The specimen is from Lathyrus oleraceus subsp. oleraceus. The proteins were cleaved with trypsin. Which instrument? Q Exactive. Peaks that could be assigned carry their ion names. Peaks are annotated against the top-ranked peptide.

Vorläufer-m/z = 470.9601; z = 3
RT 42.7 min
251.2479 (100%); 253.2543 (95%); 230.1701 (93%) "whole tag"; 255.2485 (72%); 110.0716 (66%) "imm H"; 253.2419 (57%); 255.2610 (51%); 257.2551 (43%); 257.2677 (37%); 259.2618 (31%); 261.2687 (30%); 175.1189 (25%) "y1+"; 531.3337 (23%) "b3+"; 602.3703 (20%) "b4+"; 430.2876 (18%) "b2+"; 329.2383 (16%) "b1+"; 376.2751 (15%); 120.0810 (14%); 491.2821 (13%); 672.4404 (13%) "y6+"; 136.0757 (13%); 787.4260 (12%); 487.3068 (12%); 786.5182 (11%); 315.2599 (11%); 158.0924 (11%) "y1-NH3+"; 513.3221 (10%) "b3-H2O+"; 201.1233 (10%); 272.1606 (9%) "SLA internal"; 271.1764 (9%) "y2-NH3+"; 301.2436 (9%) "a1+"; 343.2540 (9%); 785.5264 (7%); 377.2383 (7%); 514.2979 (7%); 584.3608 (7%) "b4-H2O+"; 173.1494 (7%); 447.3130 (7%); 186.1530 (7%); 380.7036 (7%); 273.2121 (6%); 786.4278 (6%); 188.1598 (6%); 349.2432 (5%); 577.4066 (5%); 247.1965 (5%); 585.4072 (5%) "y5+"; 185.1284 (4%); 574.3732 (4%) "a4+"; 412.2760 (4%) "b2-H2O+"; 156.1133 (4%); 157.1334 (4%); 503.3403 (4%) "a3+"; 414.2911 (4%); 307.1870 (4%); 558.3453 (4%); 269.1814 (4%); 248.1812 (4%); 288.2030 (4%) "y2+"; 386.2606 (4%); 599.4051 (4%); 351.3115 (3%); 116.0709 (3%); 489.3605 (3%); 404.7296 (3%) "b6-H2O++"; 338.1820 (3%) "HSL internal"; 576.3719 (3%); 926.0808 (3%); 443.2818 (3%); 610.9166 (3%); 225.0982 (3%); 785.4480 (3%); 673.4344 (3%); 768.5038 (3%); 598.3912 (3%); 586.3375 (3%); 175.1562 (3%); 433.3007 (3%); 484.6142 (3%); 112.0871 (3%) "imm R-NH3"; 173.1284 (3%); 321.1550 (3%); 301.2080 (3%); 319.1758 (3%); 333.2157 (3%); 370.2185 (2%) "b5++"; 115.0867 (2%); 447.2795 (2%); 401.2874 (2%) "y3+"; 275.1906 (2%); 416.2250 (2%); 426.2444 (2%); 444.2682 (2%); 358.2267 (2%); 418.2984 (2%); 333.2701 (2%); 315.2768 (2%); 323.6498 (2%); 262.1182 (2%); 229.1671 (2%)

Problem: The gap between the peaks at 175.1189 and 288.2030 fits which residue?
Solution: The step is 113.0841; leucine or isoleucine (L/I) has residue mass 113.0841 and matches it.

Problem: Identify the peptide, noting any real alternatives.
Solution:
1. [+229.1629]-VTTAHSLAILR - 99%

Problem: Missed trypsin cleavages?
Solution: No.